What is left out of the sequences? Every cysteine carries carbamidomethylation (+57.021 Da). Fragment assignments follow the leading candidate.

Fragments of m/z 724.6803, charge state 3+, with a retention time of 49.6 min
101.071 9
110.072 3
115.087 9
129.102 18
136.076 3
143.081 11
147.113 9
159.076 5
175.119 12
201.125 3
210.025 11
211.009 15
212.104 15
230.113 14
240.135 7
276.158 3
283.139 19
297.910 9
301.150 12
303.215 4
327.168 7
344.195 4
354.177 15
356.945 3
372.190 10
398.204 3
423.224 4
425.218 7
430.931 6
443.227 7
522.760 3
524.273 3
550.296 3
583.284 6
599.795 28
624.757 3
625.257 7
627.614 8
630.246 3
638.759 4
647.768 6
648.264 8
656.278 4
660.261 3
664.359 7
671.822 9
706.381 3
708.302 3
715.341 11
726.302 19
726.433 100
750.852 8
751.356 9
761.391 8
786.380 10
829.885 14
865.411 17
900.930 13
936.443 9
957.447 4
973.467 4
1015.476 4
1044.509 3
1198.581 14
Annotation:
175.12 → y1 +R
303.22 → y2 +K
761.39 → y8
1044.51 → y11 +PGE
522.76 → y11^2
1198.58 → y13 +PG
599.80 → y13^2
671.82 → y15^2 +GS
715.34 → y16^2 +S
750.85 → y17^2 +A
786.38 → y18^2 +A
829.89 → y19^2 +S
865.41 → y20^2 +A
900.93 → y21^2 +A
936.44 → y22^2 +A
1015.48 → y24^2 +SA
143.08 → b2 +AA
230.11 → b3 +S
301.15 → b4 +A
372.19 → b5 +A
443.23 → b6 +A
212.10 → b3-H2O
283.14 → b4-H2O
354.18 → b5-H2O
425.22 → b6-H2O
583.28 → b8-H2O
115.09 → a2
344.20 → a5
159.08 → int(AS)
751.36 → y17^2+i
Interpretation: AASAAAASAASGSPGPGEGSAGGEKR (prob. 99%)
Mods: none
Calculated monoisotopic mass: 2171.0203 Da
Taxon: Homo sapiens

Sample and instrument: This sample is of Homo sapiens origin. Sample details: strain: primary erythroid progenitor (CFU-E) cells; material: whole cell lysate; clinical group: healthy donor; treatment: unstimulated, growth factor deprived; method: label-free LC-MS/MS, Q Exactive. Precursor fragmentation: HCD.